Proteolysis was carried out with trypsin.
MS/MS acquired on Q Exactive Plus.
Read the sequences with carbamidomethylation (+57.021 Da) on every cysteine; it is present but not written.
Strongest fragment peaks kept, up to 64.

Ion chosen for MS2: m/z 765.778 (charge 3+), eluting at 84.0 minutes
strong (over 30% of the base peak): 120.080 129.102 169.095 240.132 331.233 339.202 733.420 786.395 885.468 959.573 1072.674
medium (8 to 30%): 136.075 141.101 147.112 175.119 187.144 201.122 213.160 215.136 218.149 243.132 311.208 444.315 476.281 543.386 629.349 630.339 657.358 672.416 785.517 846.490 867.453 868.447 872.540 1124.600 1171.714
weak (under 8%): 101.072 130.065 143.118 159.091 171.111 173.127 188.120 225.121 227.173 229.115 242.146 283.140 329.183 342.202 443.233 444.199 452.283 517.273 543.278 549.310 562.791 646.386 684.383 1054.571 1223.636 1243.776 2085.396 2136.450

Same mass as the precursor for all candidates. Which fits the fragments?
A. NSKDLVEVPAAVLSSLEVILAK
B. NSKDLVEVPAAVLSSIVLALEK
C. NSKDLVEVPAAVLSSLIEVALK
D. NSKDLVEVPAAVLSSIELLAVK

Answer: A (NSKDLVEVPAAVLSSLEVILAK). The matched b and y ions number 18 for A, 14 for B, 15 for C and 15 for D.

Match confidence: 0.99
Fragment assignments: 129.102 -> y1-H2O; 141.101 -> internal PA-CO; 143.118 -> internal AV-CO; 147.112 -> y1; 169.095 -> internal PA; 171.111 -> internal AV; 201.122 -> y2-NH3; 213.160 -> internal LV; 215.136 -> internal LE-CO; 218.149 -> y2; 225.121 -> internal LE-H2O; 227.173 -> internal IL; 240.132 -> internal PAA; 243.132 -> internal LE; 329.183 -> b6(2+); 331.233 -> y3; 339.202 -> internal VPAA; 342.202 -> internal LVE; 443.233 -> b8(2+); 444.315 -> y4; 452.283 -> internal PAAVL; 543.386 -> y5; 562.791 -> b11(2+); 657.358 -> b6; 672.416 -> y6; 785.517 -> y7; 786.395 -> b7; 867.453 -> b8-H2O; 868.447 -> b8-NH3; 872.540 -> y8; 885.468 -> b8; 959.573 -> y9; 1072.674 -> y10; 1124.600 -> b11; 1171.714 -> y11
Probably co-isolated: GASDIVLTEPGLSVIISAVLTSR (3+), giving 175.119 -> y1; 476.281 -> y4; 543.278 -> b6; 646.386 -> y6; 733.420 -> y7